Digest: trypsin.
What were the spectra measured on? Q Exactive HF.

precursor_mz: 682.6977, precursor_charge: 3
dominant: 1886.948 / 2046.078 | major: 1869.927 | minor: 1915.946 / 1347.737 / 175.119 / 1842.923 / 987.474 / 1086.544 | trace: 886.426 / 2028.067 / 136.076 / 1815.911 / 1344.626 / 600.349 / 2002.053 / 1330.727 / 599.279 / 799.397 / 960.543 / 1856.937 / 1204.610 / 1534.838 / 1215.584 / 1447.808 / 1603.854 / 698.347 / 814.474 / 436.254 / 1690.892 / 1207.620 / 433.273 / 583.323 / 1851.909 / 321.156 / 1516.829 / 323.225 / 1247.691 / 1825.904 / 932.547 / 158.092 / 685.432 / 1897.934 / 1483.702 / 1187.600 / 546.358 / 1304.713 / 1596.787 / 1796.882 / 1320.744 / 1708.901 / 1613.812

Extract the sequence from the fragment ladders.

The 3+ precursor ion, m/z 682.6977, has neutral mass 2045.071 Da.

Take water plus a proton (19.018) as the start and read the y series from the C-terminus:
y1 175.119: +156.101 = R
y(n) 599.279: +424.160 = an unassigned stretch
y(n) 698.347: +99.068 = V
y(n) 799.397: +101.050 = T
y(n) 886.426: +87.029 = S
y(n) 987.474: +101.048 = T
y(n) 1086.544: +99.070 = V
y(n) 1215.584: +129.040 = E
y(n) 1344.626: +129.042 = E
y(n) 1613.812: +269.186 = a gap that could be L/I + R
What is left from the last y ion to MH+: 432.27 = Q with the terminal +304.21

We read the b series from the N-terminus, starting from a proton (1.007):
b1 433.273: +432.266 = Q with the terminal +304.21
b2 546.358: +113.085 = L/I
b(n) 960.543: +414.185 = an unassigned stretch
b(n) 1247.691: +287.148 = a gap that could be M + R
b(n) 1447.808: +200.117 = a gap that could be L/I + S, or T + V
b(n) 1534.838: +87.030 = S
b(n) 1708.901: +174.063 = a mass that would fit S + S
Last b ion to MH+ minus water: 319.17 = a gap that could be R + Y

Given the precursor mass, the b ion at 546.358 and the y ion at 1344.626 break bonds that are 156.10 apart: R
Given the precursor mass, the b ion at 1708.901 and the y ion at 175.119 break bonds that are 163.07 apart: Y

Putting the steps together: (tmtpro)-QLREEVTSTVS[gap 174.063]YR. This is not a full sequence. Any L could be I.

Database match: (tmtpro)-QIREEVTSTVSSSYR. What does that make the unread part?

Gap 174.063 -> SS (174.064)
Peptide mass: 2045.071 Da (calculated).

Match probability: 0.99
Ions assigned:
- 136.076: Y immonium
- 158.092: y1-17
- 175.119: y1
- 321.156: y2-17
- 433.273: b1
- 546.358: b2
- 599.279: y5
- 685.432: b3-17
- 698.347: y6
- 799.397: y7
- 814.474: b4-17
- 886.426: y8
- 932.547: a5
- 960.543: b5
- 987.474: y9
- 1086.544: y10
- 1215.584: y11
- 1247.691: b8
- 1330.727: b9-18
- 1344.626: y12
- 1447.808: b10
- 1483.702: y13-17
- 1516.829: b11-18
- 1534.838: b11
- 1596.787: y14-17
- 1603.854: b12-18
- 1613.812: y14
- 1690.892: b13-18
- 1708.901: b13
- 2046.078: precursor